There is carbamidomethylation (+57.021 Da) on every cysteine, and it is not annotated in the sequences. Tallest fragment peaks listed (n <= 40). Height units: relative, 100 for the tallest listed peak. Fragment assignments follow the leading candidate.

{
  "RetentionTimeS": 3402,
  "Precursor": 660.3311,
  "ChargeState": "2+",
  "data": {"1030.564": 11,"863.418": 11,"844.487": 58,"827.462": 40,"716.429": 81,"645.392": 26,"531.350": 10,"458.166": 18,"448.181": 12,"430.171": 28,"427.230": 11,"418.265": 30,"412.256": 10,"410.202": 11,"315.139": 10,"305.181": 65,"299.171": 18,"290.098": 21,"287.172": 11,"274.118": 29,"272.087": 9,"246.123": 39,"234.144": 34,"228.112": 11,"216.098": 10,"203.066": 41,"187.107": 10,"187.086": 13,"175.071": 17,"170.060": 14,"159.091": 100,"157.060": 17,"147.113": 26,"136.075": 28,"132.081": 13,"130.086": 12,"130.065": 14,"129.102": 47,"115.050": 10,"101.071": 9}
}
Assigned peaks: 147.11 (y(1) +K); 234.14 (y(2) +S); 305.18 (y(3) +A); 418.27 (y(4) +I); 531.35 (y(5) +L); 645.39 (y(6) +N); 716.43 (y(7) +A); 844.49 (y(8) +Q); 1030.56 (y(9) +W); 203.07 (b(2) +SD); 290.10 (b(3) +S); 129.10 (y(1)-H2O); 130.09 (y(1)-NH3); 287.17 (y(3)-H2O); 827.46 (y(8)-NH3); 272.09 (b(3)-H2O); 458.17 (b(4)-H2O); 175.07 (a(2)); 246.12 (SW-CO internal); 274.12 (SW internal); 299.17 (ANL internal); 412.26 (ANLI internal); 427.23 (QANL internal); 101.07 (imm. Q); 159.09 (imm. W)
Hits:
#1 SDSWQANLIASK (confident, 99%)
Modifications: none; Molecular formula: C57H90N16O20; Theoretical neutral mass: 1318.6517 Da; Precursor mass error: -3.1 ppm; Cleavages seen: 10 of 11; From protein: TonB-dependent receptor domain protein (PBR_0805, D8E0I0); Protein positions: 668-679; Taxon: Segatella baroniae; Neutral mass: 1318.648 Da; Order not fixed by the main ion series: S1-D2

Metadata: Sample source (organism): Segatella baroniae B14. Experimental condition: strain: B14; material: cells; medium: M2-B. The protease used was trypsin. MS2 spectra: HCD, acquired on Q Exactive HF.